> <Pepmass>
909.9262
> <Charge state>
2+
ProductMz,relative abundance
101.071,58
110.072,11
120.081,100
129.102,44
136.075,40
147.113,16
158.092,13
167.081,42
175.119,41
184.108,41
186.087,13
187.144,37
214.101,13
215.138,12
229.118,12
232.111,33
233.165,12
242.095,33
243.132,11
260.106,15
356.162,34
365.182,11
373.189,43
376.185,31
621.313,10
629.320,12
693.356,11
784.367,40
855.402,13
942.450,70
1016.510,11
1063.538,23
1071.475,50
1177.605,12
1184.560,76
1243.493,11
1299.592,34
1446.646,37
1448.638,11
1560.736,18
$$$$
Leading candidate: QMLFDLESAYNAFNR [very high]
Formula: C81H119N21O25S; Bond coverage: 10 of 14; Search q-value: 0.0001; From protein: Vacuolar protein sorting-associated protein 28 homolog (VPS28, Q9UK41); Protein's organism: Homo sapiens; Measured neutral mass: 1817.838 Da; Stretches of unproven order: Q1-M2, N11-N14
Fragment annotation: 101.071 [a1] | 120.081 [Imm-F] | 136.075 [Imm-Y] | 158.092 [y1-NH3] | 175.119 [y1] | 186.087 [NA internal] | 215.138 [LE-CO internal] | 229.118 [DL internal] | 232.111 [a2] | 242.095 [b2-H2O] | 243.132 [LE internal] | 260.106 [b2] | 356.162 [b3-NH3] | 373.189 [b3] | 376.185 [LFD internal] | 621.313 [y5] | 784.367 [y6] | 855.402 [y7] | 942.450 [y8] | 1071.475 [y9] | 1184.560 [y10] | 1299.592 [y11] | 1446.646 [y12]

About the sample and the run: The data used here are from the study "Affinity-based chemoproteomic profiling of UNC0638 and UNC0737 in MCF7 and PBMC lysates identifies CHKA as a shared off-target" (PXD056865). The sample was sourced from Homo sapiens. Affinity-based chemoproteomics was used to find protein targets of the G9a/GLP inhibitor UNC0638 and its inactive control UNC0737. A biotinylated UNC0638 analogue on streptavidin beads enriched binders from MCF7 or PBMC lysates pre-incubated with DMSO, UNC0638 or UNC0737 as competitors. Digest: trypsin. Instrument of acquisition: Q Exactive. Fragments with a clear isotope pattern were recalculated as singly charged ions.